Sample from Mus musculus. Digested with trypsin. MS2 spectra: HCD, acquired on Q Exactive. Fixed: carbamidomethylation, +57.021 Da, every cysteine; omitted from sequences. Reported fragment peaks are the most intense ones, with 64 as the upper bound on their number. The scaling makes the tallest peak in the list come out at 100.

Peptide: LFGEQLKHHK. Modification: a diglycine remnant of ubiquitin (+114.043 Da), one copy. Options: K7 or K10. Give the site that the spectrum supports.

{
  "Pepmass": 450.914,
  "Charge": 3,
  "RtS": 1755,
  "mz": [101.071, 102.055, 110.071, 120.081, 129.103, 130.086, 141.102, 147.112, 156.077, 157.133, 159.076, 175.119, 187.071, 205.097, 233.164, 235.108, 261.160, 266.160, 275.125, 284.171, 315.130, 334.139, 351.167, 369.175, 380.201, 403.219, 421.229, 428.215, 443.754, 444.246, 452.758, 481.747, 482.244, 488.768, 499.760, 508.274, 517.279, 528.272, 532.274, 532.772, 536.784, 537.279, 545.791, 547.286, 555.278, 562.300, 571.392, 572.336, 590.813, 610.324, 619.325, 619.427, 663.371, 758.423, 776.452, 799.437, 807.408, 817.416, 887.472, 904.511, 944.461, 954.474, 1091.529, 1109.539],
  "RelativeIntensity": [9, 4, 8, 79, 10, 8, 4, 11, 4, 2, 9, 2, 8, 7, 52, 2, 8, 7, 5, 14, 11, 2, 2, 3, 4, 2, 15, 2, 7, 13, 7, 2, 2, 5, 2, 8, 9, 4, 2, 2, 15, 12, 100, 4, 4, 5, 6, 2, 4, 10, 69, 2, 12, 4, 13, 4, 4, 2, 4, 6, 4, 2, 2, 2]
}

It sits on K7: LFGEQLK[+114.0429]HHK. K7 accounts for y1 at 147.112, y2 at 284.171 and y3 at 421.229, which K10 cannot do.

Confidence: almost certain, 99%
Fragment matches: 101.071 (immonium Q); 102.055 (immonium E); 110.071 (immonium H); 120.081 (immonium F); 129.103 (y1-H2O); 130.086 (y1-NH3); 147.112 (y1); 159.076 (internal GE-CO); 187.071 (internal GE); 205.097 (internal FG); 233.164 (a2); 261.160 (b2); 266.160 (y2-H2O); 275.125 (internal HH); 284.171 (y2); 315.130 (internal GEQ); 334.139 (internal FGE); 380.201 (internal K[+114.0429]H); 403.219 (y3-H2O); 421.229 (y3); 428.215 (internal GEQL); 444.246 (y6-NH3++); 452.758 (y6++); 508.274 (y7-H2O++); 517.279 (y7++); 536.784 (y8-H2O++); 537.279 (y8-NH3++); 545.791 (y8++); 610.324 (y9-H2O++); 619.325 (y9++); 663.371 (y4); 776.452 (y5); 904.511 (y6)